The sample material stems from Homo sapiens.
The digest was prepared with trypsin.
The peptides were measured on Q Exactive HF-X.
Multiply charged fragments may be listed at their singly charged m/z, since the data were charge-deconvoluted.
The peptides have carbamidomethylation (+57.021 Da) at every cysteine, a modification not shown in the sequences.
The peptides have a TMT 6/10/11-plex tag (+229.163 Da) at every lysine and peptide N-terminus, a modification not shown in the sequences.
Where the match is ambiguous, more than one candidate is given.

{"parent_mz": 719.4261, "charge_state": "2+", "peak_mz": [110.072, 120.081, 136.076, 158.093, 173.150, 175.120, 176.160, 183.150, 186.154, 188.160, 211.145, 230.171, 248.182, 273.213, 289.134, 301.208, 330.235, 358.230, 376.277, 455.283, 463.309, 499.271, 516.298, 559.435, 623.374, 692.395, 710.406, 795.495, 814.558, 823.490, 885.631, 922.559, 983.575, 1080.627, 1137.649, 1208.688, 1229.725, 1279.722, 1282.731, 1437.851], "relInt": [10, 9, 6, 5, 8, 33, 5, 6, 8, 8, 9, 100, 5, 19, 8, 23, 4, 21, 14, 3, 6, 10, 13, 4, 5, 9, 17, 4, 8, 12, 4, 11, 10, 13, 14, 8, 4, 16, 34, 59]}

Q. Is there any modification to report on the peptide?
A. No modifications to list.

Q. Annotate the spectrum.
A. y1+ (175.12); y4+ (516.30); y9+ (983.58); y10+ (1080.63); y11+ (1137.65); b1+ (301.21); b2+ (358.23); b3+ (455.28); b5+ (623.37); b6+ (710.41); b7+ (823.49); b8+ (922.56); y1-NH3+ (158.09); y2-NH3+ (289.13); y4-NH3+ (499.27); b6-H2O+ (692.40); a1+ (273.21); a2+ (330.24); a7+ (795.50); parent+ (1437.85); internal PL-CO (183.15); internal PL (211.15); tag ion (230.17)

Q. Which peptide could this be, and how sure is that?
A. AGPPASIVPLMR
How sure: firm
Could also be: nothing close

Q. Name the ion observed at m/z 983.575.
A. Peak m/z 983.575 -> y9+: the last 9 residues (PASIVPLMR), charge 1+.

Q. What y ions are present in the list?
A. y1, y4, y9, y10 and y11.

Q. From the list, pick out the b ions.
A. b1, b2, b3, b5, b6, b7 and b8.